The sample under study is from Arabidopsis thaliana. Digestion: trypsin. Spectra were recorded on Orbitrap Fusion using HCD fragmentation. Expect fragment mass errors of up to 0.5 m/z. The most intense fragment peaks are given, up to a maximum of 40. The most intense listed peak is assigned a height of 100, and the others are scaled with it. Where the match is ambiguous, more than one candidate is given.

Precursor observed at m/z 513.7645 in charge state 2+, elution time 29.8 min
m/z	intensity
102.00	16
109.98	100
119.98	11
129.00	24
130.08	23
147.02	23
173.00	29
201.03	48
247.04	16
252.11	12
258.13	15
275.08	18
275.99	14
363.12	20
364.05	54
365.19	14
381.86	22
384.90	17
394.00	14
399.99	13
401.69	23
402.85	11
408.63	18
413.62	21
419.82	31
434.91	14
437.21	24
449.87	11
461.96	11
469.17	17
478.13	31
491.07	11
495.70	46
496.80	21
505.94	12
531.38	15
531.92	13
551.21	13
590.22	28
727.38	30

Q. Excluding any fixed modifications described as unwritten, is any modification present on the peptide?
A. No modifications to list.

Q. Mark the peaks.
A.
imm H 109.98
y6(2+) 364.05
b2 201.03
y8(2+) 478.13
y6 727.38
a2 173.00
y5 590.22
b4 437.21
y1-H2O 129.00
y1 147.02
y3 363.12
y2-H2O 258.13
b5 551.21

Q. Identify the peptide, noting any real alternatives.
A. AEVHNLSEK
Reliability: very strong
Also possible: n/a

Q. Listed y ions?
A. y1, y3, y5, y6 and y8.